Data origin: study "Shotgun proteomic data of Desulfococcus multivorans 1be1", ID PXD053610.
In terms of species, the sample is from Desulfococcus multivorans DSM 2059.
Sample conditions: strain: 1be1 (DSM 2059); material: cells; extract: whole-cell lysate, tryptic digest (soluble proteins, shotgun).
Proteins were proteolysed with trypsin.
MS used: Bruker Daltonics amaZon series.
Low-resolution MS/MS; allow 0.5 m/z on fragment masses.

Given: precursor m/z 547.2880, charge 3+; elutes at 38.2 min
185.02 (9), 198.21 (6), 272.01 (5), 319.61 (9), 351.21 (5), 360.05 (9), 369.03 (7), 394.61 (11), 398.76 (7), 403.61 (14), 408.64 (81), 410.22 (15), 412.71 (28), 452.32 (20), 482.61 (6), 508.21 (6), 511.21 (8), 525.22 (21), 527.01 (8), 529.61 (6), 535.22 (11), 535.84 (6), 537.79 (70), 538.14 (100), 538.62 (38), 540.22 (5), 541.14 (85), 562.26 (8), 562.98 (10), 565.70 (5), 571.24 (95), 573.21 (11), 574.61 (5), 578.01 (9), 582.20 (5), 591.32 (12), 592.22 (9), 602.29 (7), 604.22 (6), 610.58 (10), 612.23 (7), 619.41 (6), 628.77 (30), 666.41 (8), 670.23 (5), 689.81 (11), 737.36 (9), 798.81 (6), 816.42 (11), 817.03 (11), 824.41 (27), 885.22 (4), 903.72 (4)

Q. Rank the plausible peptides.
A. LAQHSTVSPQISEDK (99%)

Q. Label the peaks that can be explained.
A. b2 (185.02) | b6 2+ (319.61) | y7 2+ (408.64) | b8 2+ (412.71) | y8 2+ or b9-H2O 2+ (452.32) | b10 2+ (525.22) | prec-H2O 3+ (541.14) | y5 (591.32) | b13 2+ (689.81) | b7 (737.36) | y7 (816.42) | b8 (824.41)

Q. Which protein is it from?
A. 4Fe-4S ferredoxin-type domain-containing protein (dsmv_1869, S7TYR6), residues 180 to 194.

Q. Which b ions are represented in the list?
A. b2, b6, b7, b8, b10 and b13.